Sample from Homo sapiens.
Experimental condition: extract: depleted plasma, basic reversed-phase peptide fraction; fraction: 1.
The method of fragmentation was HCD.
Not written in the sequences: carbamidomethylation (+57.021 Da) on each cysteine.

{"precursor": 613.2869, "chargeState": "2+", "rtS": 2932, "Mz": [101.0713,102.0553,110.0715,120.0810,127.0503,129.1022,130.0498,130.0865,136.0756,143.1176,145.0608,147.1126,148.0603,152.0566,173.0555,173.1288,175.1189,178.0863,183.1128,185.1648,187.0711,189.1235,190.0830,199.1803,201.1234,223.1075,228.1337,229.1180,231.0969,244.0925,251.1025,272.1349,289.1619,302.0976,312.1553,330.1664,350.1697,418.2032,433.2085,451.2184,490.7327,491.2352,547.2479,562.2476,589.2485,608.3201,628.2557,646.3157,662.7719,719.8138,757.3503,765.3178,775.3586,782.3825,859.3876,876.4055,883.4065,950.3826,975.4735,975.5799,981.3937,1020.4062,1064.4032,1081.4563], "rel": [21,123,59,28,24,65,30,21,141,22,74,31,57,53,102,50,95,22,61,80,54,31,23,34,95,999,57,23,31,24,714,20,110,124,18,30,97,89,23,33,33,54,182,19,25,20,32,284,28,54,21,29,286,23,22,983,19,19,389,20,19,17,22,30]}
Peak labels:
223.1075 → a2
876.4055 → y7
251.1025 → b2
975.4735 → y8
775.3586 → y6
646.3157 → y5
547.2479 → y4
136.0756 → immonium Y
102.0553 → immonium E
289.1619 → y2
350.1697 → b3
201.1234 → int. VT
175.1189 → y1
418.2032 → y3
183.1128 → int. VT-H2O
173.1288 → int. VT-CO
451.2184 → b4
231.0969 → int. TE
330.1664 → int. VTE
244.0925 → int. EN
229.1180 → int. EV
433.2085 → b4-H2O
757.3503 → y6-H2O
272.1349 → y2-NH3
562.2476 → b5-H2O
312.1553 → int. VTE-H2O
First choice: SYVTEVEENR - 99%
Chemical formula: C51H80N14O21; Theoretical neutral mass: 1224.5622 Da; Mass error: -2.4 ppm; Bonds covered: 8 of 9; Protein match: Desmocollin-1 (DSC1, Q08554); Location: 358-367; Precursor neutral mass: 1224.559 Da; Order not shown by the fragments: S1-Y2